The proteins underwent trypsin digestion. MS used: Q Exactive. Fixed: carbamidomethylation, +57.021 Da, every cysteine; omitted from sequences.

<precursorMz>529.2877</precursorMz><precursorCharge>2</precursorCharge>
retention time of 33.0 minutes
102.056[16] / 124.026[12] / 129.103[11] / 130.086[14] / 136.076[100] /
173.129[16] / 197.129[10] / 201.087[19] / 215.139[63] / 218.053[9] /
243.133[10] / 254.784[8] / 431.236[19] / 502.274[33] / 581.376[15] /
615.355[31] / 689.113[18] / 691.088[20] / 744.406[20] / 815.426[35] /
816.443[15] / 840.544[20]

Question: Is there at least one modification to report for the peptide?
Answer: No reportable modification.

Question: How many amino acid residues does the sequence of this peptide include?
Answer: Peptide length = 10 residues.

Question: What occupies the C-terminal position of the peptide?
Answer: Arginine [R].

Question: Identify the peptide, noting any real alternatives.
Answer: EIAELAAQGR
Certainty: confident, 99%

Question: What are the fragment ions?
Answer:
215.139	a2
815.426	y8
502.274	y5
615.355	y6
744.406	y7
201.087	internal AE
431.236	y4
102.056	a1
243.133	b2

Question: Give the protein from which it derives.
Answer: HAMP domain-containing protein (HMPREF9195_01860, A0AA87TEF3, Treponema medium), residues 392 to 401.